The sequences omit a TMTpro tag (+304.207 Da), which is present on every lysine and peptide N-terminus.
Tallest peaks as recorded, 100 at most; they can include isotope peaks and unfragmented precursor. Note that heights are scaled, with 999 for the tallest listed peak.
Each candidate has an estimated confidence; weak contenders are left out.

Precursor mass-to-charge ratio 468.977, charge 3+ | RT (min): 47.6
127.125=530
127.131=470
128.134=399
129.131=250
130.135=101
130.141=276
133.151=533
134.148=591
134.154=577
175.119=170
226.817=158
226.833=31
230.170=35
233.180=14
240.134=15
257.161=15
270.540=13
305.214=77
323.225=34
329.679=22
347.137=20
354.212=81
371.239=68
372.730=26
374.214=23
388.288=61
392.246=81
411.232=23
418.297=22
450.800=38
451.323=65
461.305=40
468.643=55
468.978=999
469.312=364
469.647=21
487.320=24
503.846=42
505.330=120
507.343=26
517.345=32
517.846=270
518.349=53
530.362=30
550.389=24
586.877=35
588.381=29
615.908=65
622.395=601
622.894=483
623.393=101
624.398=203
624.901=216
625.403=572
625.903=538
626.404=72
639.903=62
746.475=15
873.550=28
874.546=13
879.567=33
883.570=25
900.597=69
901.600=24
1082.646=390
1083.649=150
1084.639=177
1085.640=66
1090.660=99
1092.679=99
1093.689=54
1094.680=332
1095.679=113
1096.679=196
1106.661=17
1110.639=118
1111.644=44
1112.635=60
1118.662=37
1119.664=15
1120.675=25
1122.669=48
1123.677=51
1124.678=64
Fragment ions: parent^3 at 468.978; reporter ion at 134.148; reporter ion at 134.154; reporter ion at 133.151; reporter ion at 127.125; reporter ion at 127.131; reporter ion at 128.134; parent^3+i at 469.312; reporter ion at 130.141; b4^2 at 517.846; reporter ion at 129.131; y1 at 175.119; b2 at 505.330; reporter ion at 130.135; b1 at 392.246; y3-17 at 354.212; tag ion at 305.214; y5 at 900.597; y3 at 371.239; b6^2 at 615.908; b4^2+i at 518.349; y5^2 at 450.800; y6^2 at 507.343; y5-17 at 883.570; b2-18 at 487.320; y5+i at 901.600; parent^3+2i at 469.647; y2-17 at 257.161
Putative peptide: SLPKPVR
Assignment confidence: 90%
Chemical formula: C52[13C]14H115N13[15N]4O15; Theoretical neutral mass: 1403.9110 Da; Share of listed intensity explained: 52%; Cleavages seen: 4 of 6; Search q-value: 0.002; Measured neutral mass: 1403.909 Da

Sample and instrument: Digested with trypsin. The spectra were recorded on Orbitrap Fusion Lumos.